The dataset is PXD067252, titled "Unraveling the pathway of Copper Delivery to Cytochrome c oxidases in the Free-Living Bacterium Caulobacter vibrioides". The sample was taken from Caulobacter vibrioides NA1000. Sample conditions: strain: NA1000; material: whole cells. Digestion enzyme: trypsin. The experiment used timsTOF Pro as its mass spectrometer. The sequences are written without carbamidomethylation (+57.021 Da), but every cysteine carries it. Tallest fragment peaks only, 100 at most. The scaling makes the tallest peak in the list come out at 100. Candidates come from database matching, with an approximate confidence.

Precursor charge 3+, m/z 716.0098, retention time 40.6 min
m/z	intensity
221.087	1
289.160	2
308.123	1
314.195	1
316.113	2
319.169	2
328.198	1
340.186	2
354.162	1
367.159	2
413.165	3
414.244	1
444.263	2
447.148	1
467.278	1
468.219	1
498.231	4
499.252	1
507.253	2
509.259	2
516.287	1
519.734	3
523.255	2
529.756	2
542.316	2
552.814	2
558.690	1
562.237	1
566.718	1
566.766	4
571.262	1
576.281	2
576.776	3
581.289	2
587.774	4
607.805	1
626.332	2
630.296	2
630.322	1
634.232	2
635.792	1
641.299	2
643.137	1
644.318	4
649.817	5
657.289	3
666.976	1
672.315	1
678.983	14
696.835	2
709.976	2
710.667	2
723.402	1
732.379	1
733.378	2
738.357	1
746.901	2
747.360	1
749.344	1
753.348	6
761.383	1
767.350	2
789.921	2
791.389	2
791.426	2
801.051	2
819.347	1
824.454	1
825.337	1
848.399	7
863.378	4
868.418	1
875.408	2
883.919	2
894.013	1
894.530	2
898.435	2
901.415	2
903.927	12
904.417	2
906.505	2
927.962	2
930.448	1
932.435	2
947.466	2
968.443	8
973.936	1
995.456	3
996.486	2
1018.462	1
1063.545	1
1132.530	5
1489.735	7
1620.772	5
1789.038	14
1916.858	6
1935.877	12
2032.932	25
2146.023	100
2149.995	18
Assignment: LPEGEMPLFHFGFHTSGSR
Chance of being right: 99%
Other contenders: n/a
Molecular formula: C98H140N26O27S | Theoretical neutral mass: 2145.0102 Da | Mass error: -1.2 ppm | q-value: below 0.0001 | Protein match: RiboL-PSP-HEPN domain-containing protein (CCNA_01785, A0A0H3C941) | Species: Caulobacter vibrioides | Neutral mass: 2145.008 Da | Residues the ladder does not order: L8-F9, T15-S16, G17-R19
Identified fragments: 316.113 [internal EGE], 319.169 [y3], 340.186 [b3], 413.165 [internal PEGE], 498.231 [y9++], 507.253 [y5], 566.766 [y10++], 576.281 [b10++], 644.318 [y6], 649.817 [b11++], 657.289 [b6], 696.835 [y12++], 791.389 [y7], 848.399 [y8], 875.408 [y15++], 903.927 [y16++], 968.443 [y17++], 995.456 [y9], 996.486 [b9-H2O], 1132.530 [y10], 1489.735 [y13], 1620.772 [y14], 1935.877 [y17], 2032.932 [y18], 2146.023 [parent]